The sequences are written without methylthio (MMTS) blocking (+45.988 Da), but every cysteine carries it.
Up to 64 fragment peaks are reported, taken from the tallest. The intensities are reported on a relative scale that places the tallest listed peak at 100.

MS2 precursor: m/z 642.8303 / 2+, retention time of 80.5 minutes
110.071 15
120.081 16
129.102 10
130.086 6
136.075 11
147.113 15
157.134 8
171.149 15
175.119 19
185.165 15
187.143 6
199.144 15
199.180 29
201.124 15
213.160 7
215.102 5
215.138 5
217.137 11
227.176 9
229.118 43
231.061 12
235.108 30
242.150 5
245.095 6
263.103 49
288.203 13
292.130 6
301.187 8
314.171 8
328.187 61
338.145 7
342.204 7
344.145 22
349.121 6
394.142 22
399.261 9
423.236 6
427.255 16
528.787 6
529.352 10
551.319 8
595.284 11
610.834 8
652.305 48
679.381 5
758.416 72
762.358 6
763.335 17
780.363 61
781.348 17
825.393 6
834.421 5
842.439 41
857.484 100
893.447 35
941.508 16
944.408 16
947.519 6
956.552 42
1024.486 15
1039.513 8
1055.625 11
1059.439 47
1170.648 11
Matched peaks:
- y1, 147.113
- y4, 551.319
- y5, 679.381
- y6, 842.439
- y7, 941.508
- b2, 231.061
- b3, 344.145
- y1-H2O, 129.102
- y1-NH3, 130.086
- immonium Y, 136.075
Top hit: DDLVYQYLQK
Reliability: highly likely
PTMs: none
Monoisotopic mass: 1283.6398 Da
Intensity explained: 12%
Bond coverage: 6 of 9
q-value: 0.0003
Species: Rattus norvegicus
Stretches of unproven order: Y7-Q9
Likely also present: DFMIQGGDFTR (2+), giving y1 175.119, b2 263.103, b3 394.142, y3 423.236, y5 595.284, y6 652.305, y7 780.363, y8 893.447, y9 1024.486

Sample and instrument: Taxon: Rattus norvegicus. Recorded for this sample: strain: BXH6 recombinant inbred; material: liver; genotype: Tuft1 nonsense mutant. Digestion: trypsin. Note that the data were acquired on Orbitrap Exploris 480 with HCD fragmentation.